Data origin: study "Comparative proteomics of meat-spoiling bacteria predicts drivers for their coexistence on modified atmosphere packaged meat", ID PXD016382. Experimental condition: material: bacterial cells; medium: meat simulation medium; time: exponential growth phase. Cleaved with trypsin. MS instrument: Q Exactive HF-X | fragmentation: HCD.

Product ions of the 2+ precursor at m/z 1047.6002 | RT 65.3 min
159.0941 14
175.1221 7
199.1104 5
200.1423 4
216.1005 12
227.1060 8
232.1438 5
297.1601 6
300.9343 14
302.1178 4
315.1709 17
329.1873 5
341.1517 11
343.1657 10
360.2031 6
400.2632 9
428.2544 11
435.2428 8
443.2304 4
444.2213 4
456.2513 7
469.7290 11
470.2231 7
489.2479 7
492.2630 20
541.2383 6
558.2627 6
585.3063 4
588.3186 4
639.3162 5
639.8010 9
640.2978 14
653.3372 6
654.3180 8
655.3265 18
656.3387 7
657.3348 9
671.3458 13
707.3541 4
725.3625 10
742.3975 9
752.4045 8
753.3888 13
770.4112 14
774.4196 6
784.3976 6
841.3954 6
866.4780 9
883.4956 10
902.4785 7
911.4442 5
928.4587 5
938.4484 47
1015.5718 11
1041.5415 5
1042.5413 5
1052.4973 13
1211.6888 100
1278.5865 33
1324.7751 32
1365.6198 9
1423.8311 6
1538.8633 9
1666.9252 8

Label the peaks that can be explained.
1211.6888	y11
1324.7751	y12
315.1709	b3
770.4112	b7
671.3458	b6
753.3888	b7-NH3
216.1005	int(QS)
428.2544	b4
1015.5718	y9
343.1657	int(QDV)
883.4956	b8
1538.8633	y14
866.4780	b8-NH3
400.2632	a4
1666.9252	y15
752.4045	b7-H2O
654.3180	b6-NH3
489.2479	y4
175.1221	y1
456.2513	int(IQDV)
902.4785	y8
653.3372	b6-H2O
774.4196	y7
297.1601	b3-H2O
360.2031	y3
1423.8311	y13
232.1438	y2
329.1873	int(LQS)
443.2304	int(SNIQ)
588.3186	y5

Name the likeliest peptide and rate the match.
ISNIQDVLPVLQSVVEQGR
Confidence: 99%

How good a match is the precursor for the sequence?
Taking 1047.5813 as the calculated m/z, the error equals +18.0 ppm.

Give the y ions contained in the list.
y1, y2, y3, y4, y5, y7, y8, y9, y11, y12, y13, y14 and y15.

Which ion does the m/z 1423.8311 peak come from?
Peak m/z 1423.8311 -> y13: the last 13 residues (VLPVLQSVVEQGR), charge 1+.

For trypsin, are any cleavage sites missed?
Missed cleavages: none.